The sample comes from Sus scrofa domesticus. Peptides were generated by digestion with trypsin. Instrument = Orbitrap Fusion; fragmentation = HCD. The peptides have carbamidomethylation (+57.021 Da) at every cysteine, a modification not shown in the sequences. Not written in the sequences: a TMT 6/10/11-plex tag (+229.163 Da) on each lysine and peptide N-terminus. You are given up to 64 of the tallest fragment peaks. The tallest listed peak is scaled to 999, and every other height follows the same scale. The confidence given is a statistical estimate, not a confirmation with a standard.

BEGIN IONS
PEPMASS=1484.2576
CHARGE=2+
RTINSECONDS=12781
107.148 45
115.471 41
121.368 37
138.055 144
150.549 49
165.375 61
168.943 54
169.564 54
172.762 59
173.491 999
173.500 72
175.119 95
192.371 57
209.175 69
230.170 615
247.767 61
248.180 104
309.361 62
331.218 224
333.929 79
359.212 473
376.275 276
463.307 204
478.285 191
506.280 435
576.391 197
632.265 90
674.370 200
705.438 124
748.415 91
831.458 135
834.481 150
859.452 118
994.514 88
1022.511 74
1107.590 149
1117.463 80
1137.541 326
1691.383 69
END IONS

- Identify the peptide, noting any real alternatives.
  - EFPAGQYDPQTGAGLVCIEELSK, 0.99

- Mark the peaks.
  y1 +K 376.275
y2 +S 463.307
y3 +L 576.391
y4 +E 705.438
y5 +E 834.481
y7 +CI 1107.590
b1 +E 359.212
b2 +F 506.280
b4 +PA 674.370
b6 +GQ 859.452
b7 +Y 1022.511
b8 +D 1137.541
a1 331.218
a2 478.285
a6 831.458
a7 994.514
internal-PAGQYD 632.265
tag ion 230.170

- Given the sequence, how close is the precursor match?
  Theoretical m/z = 1484.2623, thus error = -3.2 ppm.

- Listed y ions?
  y1, y2, y3, y4, y5 and y7.

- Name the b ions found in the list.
  b1, b2, b4, b6, b7 and b8.